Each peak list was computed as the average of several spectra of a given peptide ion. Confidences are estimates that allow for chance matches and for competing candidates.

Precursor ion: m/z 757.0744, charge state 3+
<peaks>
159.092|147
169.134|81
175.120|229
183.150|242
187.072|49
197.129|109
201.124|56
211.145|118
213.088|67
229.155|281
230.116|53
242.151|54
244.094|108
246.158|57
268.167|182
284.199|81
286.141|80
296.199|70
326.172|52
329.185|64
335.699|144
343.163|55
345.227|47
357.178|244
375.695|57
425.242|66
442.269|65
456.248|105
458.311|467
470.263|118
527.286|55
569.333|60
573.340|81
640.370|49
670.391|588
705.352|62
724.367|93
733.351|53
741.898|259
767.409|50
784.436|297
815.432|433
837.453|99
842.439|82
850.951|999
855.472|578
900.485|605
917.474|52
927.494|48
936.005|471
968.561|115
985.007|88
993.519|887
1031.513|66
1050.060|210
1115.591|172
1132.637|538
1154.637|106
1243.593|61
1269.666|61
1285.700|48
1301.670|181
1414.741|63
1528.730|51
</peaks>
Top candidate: GLIDAVAFGRDWIANPDLVAR 0.99
Chemical formula: C103H161N29O29
Monoisotopic mass: 2268.2015 Da
Backbone bonds with an ion: 18 of 20
From protein: N-ethylmaleimide reductase (nemA, P77258)
Species: Escherichia coli
Peak identities:
  175.120 y(1)+ +R
  246.158 y(2)+ +A
  345.227 y(3)+ +V
  458.311 y(4)+ +L
  573.340 y(5)+ +D
  670.391 y(6)+ +P
  335.699 y(6)++
  784.436 y(7)+ +N
  855.472 y(8)+ +A
  968.561 y(9)+ +I
  1154.637 y(10)+ +W
  1269.666 y(11)+ +D
  741.898 y(13)++ +GR
  815.432 y(14)++ +F
  850.951 y(15)++ +A
  900.485 y(16)++ +V
  936.005 y(17)++ +A
  993.519 y(18)++ +D
  1050.060 y(19)++ +I
  284.199 b(3)+ +GLI
  470.263 b(5)+ +DA
  569.333 b(6)+ +V
  640.370 b(7)+ +A
  1115.591 b(11)+
  1301.670 b(12)+ +W
  767.409 y(7)-NH3+
  842.439 y(15)-NH3++
  927.494 y(17)-NH3++
  985.007 y(18)-NH3++
  442.269 a(5)+
  187.072 int DA
  213.088 int PD
  242.151 int AVA
  286.141 int DAV
  326.172 int PDL
  357.178 int DAVA
  425.242 int PDLV
  159.092 imm. W

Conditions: Sample origin: Escherichia coli. Fragmentation | HCD.